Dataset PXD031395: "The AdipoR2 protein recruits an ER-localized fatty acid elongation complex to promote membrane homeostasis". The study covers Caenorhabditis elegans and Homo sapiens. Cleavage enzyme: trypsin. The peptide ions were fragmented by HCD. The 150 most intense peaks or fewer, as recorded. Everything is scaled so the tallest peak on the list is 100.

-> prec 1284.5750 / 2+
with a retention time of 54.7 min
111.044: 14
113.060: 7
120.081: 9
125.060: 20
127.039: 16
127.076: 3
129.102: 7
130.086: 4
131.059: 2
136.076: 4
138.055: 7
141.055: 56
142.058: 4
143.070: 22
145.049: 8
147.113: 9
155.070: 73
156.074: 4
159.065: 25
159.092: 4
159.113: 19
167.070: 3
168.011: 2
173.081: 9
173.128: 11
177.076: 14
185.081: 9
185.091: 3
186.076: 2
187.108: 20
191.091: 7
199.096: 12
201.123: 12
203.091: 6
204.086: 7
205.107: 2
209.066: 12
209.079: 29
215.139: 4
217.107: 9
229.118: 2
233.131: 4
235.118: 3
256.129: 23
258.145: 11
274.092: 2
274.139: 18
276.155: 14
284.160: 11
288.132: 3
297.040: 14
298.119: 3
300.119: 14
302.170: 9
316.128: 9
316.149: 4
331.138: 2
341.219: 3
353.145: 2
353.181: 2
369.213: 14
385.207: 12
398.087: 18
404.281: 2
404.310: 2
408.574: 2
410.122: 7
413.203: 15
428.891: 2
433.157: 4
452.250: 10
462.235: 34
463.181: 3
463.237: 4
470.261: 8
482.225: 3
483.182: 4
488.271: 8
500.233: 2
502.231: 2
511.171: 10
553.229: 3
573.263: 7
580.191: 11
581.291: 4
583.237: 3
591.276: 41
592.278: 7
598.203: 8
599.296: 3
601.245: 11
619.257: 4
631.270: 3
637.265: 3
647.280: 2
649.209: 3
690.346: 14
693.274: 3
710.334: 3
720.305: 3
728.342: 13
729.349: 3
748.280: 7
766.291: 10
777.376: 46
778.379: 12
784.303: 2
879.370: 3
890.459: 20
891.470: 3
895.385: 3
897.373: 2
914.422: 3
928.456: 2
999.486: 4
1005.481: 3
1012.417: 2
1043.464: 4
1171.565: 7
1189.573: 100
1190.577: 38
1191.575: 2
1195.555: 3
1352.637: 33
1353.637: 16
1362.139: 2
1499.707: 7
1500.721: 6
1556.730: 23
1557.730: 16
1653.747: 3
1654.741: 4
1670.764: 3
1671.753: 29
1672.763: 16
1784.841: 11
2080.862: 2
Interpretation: SVSLTC[Methylthio]M[Oxidation]IN[Deamidated]GFYPSDISVEWEK
Confidence: almost certain
Not ruled out: nothing close
Chemical formula: C113H170N24O38S3; Calculated monoisotopic mass: 2567.1270 Da; Intensity explained: 61%; Bond coverage: 18 of 21; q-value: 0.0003; Neutral mass: 2567.135 Da; Residues whose order the peaks leave open: S1-V2, L4-T5, P13-S14
Peak assignments: 147.113 (y_1) | 276.155 (y_2) | 462.235 (y_3) | 591.276 (y_4) | 690.346 (y_5) | 777.376 (y_6) | 890.459 (y_7) | 1005.481 (y_8) | 1189.573 (y_10) | 1352.637 (y_11) | 1499.707 (y_12) | 1556.730 (y_13) | 1671.753 (y_14) | 1784.841 (y_15) | 2080.862 (y_17) | 187.108 (b_2) | 274.139 (b_3) | 488.271 (b_5) | 637.265 (b_6) | 784.303 (b_7) | 1012.417 (b_9) | 129.102 (y_1-H2O) | 130.086 (y_1-NH3) | 258.145 (y_2-H2O) | 573.263 (y_4-H2O) | 1171.565 (y_10-H2O) | 1653.747 (y_14-H2O) | 1654.741 (y_14-NH3) | 256.129 (b_3-H2O) | 369.213 (b_4-H2O) | 470.261 (b_5-H2O) | 619.257 (b_6-H2O) | 720.305 (b_7-CH4SO) | 766.291 (b_7-H2O) | 879.370 (b_8-H2O) | 159.113 (a_2) | 173.128 (int. SL-CO) | 185.091 (int. PS) | 201.123 (int. SL) | 215.139 (int. LT) | 229.118 (int. IN[Deamidated]) | 284.160 (int. SLT-H2O) | 288.132 (int. EW-CO) | 297.040 (int. C[Methylthio]M[Oxidation]) | 298.119 (int. EW-H2O) | 300.119 (int. PSD) | 302.170 (int. SLT) | 316.128 (int. EW) | 316.149 (int. SDI) | 398.087 (int. TC[Methylthio]M[Oxidation]) | 410.122 (int. C[Methylthio]M[Oxidation]I) | 413.203 (int. PSDI) | 463.181 (int. YPSD) | 500.233 (int. PSDIS) | 502.231 (int. SVEW) | 511.171 (int. LTC[Methylthio]M[Oxidation]) | 120.081 (imm. F) | 136.076 (imm. Y) | 159.092 (imm. W) | 463.237 (y_3 13C) | 592.278 (y_4 13C) | 778.379 (y_6 13C) | 891.470 (y_7 13C) | 1190.577 (y_10 13C) | 1191.575 (y_10 13C2) | 1353.637 (y_11 13C) | 1500.721 (y_12 13C) | 1557.730 (y_13 13C) | 1672.763 (y_14 13C)